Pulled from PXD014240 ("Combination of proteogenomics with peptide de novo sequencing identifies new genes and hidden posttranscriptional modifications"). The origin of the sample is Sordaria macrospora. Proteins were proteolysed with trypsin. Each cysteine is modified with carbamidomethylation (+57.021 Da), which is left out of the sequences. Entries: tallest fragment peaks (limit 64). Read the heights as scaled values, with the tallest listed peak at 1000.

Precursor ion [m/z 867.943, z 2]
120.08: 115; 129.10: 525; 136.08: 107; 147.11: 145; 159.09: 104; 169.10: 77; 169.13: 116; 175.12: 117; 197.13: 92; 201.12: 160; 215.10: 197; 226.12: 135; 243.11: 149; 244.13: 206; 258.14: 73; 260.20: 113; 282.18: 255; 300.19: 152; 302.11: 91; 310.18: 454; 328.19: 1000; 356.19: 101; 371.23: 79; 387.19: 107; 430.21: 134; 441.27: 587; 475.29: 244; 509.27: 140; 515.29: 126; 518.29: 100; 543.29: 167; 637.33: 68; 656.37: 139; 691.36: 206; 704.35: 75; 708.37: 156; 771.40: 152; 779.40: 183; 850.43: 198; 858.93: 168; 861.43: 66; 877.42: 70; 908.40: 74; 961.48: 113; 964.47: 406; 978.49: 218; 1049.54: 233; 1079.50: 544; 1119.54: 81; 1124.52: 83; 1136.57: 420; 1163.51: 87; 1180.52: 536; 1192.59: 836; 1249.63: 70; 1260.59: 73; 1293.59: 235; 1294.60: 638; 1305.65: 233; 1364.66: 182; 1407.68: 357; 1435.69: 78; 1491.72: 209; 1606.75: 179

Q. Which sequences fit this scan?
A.
1. KDWILDSWTDSQLK, 0.99

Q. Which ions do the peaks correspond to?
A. 129.10 (y1-H2O), 147.11 (y1), 159.09 (Imm-W), 226.12 (b2-H2O), 244.13 (b2), 260.20 (y2), 371.23 (y3-NH3), 430.21 (b3), 475.29 (y4), 515.29 (a4), 543.29 (b4), 656.37 (b5), 691.36 (y6), 771.40 (b6), 858.93 (precursor-H2O++), 964.47 (y8), 1079.50 (y9), 1192.59 (y10), 1260.59 (b10), 1305.65 (y11), 1491.72 (y12), 1606.75 (y13)

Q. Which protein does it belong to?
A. MSC1 protein (SMACR_07332, A0A8S8ZCX6), residues 125 to 138.

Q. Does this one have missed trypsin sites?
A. Number missed: 1, directly after K1.

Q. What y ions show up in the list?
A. y1, y2, y4, y6, y8, y9, y10, y11, y12 and y13.